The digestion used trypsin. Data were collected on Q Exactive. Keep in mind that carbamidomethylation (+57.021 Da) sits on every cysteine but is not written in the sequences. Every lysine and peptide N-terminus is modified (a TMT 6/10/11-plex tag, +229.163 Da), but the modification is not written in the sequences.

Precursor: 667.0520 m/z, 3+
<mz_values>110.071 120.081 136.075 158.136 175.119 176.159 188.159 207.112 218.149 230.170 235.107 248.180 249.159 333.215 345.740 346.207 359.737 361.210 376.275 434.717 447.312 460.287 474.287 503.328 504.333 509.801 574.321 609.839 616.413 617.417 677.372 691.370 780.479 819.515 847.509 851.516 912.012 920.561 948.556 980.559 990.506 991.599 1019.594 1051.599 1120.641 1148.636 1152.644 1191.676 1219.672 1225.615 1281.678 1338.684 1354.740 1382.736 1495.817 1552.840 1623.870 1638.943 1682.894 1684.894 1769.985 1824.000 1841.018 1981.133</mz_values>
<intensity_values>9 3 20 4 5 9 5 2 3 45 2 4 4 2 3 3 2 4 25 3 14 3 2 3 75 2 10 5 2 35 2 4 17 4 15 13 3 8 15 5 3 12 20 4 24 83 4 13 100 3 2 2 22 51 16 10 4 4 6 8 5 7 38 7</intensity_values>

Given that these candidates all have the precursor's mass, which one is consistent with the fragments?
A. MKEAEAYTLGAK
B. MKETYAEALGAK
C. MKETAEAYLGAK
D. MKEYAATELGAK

C. In terms of matched b and y ions, the counts are 14 for A, 16 for B, 22 for C and 14 for D.

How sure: probable
Fragment matches: imm(Y) 136.075, int. AY-CO 207.112, whole tag 230.170, int. AY 235.107, a1 333.215, b2^2+ 359.737, b1 361.210, y1 376.275, y2 447.312, y3 504.333, y4 617.417, y5 780.479, a3 819.515, b3 847.509, y6 851.516, a4 920.561, b4 948.556, y7 980.559, a5 991.599, b5 1019.594, y8 1051.599, a6 1120.641, b6 1148.636, y9 1152.644, a7 1191.676, b7 1219.672, y10 1281.678, a8 1354.740, b8 1382.736, b9 1495.817, b10 1552.840, b11 1623.870, y11 1638.943